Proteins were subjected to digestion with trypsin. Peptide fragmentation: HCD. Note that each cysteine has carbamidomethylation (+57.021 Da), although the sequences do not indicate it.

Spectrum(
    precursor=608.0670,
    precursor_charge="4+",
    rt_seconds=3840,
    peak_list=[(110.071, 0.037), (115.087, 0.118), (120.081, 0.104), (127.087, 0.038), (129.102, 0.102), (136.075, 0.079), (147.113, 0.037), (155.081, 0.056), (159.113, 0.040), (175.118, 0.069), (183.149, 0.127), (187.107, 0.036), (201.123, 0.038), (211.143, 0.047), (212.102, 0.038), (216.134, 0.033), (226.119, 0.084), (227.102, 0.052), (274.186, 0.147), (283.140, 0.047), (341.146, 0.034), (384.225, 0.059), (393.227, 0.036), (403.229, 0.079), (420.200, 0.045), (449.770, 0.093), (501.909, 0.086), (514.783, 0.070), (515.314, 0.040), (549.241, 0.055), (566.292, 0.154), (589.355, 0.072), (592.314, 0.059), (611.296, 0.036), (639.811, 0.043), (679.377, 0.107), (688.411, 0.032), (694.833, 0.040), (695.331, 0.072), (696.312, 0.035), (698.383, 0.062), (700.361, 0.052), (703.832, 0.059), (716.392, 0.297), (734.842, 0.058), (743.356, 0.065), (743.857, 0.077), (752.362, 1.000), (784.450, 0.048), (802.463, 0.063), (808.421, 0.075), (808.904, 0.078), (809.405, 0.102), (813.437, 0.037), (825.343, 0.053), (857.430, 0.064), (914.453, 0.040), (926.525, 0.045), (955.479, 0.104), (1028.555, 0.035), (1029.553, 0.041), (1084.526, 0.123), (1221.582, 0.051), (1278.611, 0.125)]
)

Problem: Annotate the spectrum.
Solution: 110.071 is H immonium, 120.081 is F immonium, 127.087 is internal GP-CO, 136.075 is Y immonium, 155.081 is internal GP, 159.113 is internal SV-CO, 175.118 is y1, 183.149 is internal PL-CO, 187.107 is internal SV, 201.123 is internal LS, 211.143 is internal PL, 212.102 is internal GGP, 216.134 is b2, 226.119 is internal PQ, 274.186 is y2, 283.140 is internal PQG, 384.225 is b4-H2O, 403.229 is y3, 420.200 is internal PQGH, 501.909 is y12³⁺, 515.314 is b5, 549.241 is internal PQGHE, 566.292 is y4, 611.296 is y9²⁺, 639.811 is y10²⁺, 679.377 is y5, 694.833 is y11-H2O²⁺, 695.331 is y11-NH3²⁺, 696.312 is internal PQGHEF, 698.383 is b8-H2O, 703.832 is y11²⁺, 716.392 is b8, 743.356 is y12-H2O²⁺, 743.857 is y12-NH3²⁺, 752.362 is y12²⁺, 808.421 is y6, 808.904 is y13²⁺, 809.405 is y13²⁺+i, 813.437 is b9, 857.430 is y14²⁺, 914.453 is y16²⁺, 926.525 is b10, 955.479 is y7, 1084.526 is y8, 1221.582 is y9, 1278.611 is y10

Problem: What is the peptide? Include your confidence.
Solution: SKSVLSGGPLPQGHEFELYEVR, 0.99

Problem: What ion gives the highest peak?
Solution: The ion observed at m/z 752.362 is y12²⁺. It represents the last 12 residues (PQGHEFELYEVR), charge 2+.

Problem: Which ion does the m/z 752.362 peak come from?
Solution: At m/z 752.362: y12²⁺, corresponding to the last 12 residues (PQGHEFELYEVR), charge 2+.